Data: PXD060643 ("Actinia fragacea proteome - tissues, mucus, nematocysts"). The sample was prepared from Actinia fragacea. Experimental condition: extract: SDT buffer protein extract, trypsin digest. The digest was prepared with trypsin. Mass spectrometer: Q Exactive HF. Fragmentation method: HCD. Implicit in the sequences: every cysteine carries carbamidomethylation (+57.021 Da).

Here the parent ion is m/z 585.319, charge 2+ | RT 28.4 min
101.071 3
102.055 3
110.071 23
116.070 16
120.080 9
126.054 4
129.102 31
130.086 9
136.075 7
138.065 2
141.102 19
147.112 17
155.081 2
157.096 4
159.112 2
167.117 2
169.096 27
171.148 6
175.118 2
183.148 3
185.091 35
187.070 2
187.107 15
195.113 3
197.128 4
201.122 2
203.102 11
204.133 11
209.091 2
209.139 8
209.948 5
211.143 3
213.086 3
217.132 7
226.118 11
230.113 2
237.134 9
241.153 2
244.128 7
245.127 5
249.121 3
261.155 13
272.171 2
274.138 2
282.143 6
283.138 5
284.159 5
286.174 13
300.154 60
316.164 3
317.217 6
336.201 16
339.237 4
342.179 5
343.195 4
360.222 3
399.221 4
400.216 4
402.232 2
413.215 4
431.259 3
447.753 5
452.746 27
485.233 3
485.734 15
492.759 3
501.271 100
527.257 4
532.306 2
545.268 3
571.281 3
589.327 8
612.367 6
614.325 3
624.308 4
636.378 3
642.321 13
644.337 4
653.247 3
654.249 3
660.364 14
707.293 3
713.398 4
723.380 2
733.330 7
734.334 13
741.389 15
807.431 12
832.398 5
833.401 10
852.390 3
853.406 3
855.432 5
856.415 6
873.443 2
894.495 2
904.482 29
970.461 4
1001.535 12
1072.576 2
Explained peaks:
120.080  immonium F
129.102  y1-18
130.086  y1-17
141.102  a2
147.112  y1
169.096  b2
230.113  int(AGT)
244.128  y2-17
261.155  y2
316.164  int(PFA)
342.179  int(PPF)
343.195  y3-17
360.222  y3
413.215  int(APPF)
431.259  y4
452.746  y9^2+
492.759  y10-17^2+
501.271  y10^2+
532.306  y5
545.268  int(PFAGTA)
571.281  int(PPFAGT)
589.327  y6
660.364  y7
807.431  y8
904.482  y9
1001.535  y10
1072.576  y11
What it could be:
  PAPPFAGTAVNK: 0.99
Backbone bonds with an ion: 11 of 11
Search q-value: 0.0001
Source protein: thioredoxin-dependent peroxiredoxin (LOC116290923, A0A6P8HMN3)
Protein positions: 56-67
Residues the ladder does not order: none